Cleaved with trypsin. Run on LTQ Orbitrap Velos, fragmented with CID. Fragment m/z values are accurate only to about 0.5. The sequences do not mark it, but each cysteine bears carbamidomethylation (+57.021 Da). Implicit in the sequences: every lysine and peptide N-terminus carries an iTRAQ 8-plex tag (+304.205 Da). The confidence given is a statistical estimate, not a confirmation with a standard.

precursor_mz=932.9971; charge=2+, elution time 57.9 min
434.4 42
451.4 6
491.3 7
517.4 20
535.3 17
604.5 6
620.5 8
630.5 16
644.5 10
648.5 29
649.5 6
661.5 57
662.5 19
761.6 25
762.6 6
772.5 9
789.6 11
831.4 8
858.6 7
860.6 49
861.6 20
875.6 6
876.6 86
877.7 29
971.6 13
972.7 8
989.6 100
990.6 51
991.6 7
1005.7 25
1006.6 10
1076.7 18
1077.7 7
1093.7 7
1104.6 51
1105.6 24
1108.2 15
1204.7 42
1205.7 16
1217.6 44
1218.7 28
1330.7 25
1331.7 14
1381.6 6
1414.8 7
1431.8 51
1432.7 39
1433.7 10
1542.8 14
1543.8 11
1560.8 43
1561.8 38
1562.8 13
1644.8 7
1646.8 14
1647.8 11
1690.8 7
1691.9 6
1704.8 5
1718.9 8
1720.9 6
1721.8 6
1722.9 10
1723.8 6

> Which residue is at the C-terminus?
R, arginine.

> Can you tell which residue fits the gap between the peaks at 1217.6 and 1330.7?
It works out to 113.1, which fits leucine or isoleucine (L/I) (residue mass 113.1).

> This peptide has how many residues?
13 amino acid residues.

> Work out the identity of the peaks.
434.4 b1 | 451.4 y3 | 517.4 b2-H2O | 535.3 b2 | 620.5 a3 | 630.5 b3-H2O | 644.5 y5-NH3 | 648.5 b3 | 649.5 b3 13C | 661.5 y5 | 662.5 y5 13C | 761.6 b4 | 762.6 b4 13C | 772.5 y6-NH3 | 789.6 y6 | 858.6 b5-H2O | 860.6 y7 | 861.6 y7 13C | 876.6 b5 | 877.7 b5 13C | 971.6 y8-H2O | 972.7 y8-H2O 13C | 989.6 y8 | 990.6 y8 13C | 1005.7 b6 | 1006.6 b6 13C | 1076.7 b7 | 1077.7 b7 13C | 1104.6 y9 | 1105.6 y9 13C | 1204.7 b8 | 1205.7 b8 13C | 1217.6 y10 | 1218.7 y10 13C | 1330.7 y11 | 1331.7 y11 13C | 1431.8 y12 | 1432.7 y12 13C | 1690.8 b12 | 1691.9 b12 13C

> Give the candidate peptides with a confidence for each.
ETLLDEAQPLFER
Est. probability: 0.99

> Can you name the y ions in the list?
y3, y5, y6, y7, y8, y9, y10, y11 and y12.

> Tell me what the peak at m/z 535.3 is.
The signal at m/z 535.3 is annotated b2: the first 2 residues (ET), charge 1+.